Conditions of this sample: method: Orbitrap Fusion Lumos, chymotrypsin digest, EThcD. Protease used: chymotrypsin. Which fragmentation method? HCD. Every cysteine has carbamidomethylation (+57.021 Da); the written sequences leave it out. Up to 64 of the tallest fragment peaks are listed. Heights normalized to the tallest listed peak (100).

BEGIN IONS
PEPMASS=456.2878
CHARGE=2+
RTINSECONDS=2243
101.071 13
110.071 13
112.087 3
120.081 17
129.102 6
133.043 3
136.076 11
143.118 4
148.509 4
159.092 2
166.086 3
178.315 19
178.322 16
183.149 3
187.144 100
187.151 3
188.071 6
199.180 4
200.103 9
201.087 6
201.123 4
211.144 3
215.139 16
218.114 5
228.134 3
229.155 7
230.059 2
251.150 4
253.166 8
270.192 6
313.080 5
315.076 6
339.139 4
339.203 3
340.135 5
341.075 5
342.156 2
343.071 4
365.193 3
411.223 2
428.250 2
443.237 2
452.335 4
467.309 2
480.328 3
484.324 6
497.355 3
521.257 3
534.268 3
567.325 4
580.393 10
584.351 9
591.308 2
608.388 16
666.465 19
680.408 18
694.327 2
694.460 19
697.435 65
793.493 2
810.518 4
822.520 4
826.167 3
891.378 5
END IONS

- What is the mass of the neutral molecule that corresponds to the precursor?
  It comes to 910.561 Da, via (m/z − 1.00728) × 2.

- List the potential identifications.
  TLLRPIQA, probability 0.99

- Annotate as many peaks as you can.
  101.07 = immonium Q, 112.09 = immonium R-NH3, 183.15 = internal PI-CO, 187.14 = a2, 200.10 = y2-H2O, 201.09 = y2-NH3, 211.14 = internal PI, 215.14 = b2, 218.11 = y2, 270.19 = internal LR, 339.20 = internal PIQ, 411.22 = y4-NH3, 428.25 = y4, 480.33 = internal LLRP, 484.32 = b4, 567.33 = y5-NH3, 584.35 = y5, 666.47 = a6, 680.41 = y6-NH3, 694.46 = b6, 697.44 = y6, 793.49 = y7-NH3, 810.52 = y7, 822.52 = b7

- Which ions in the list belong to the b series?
  b2, b4, b6 and b7.

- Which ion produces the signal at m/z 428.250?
  Ion y4 is the peak at m/z 428.250: the last 4 residues (PIQA), charge 1+.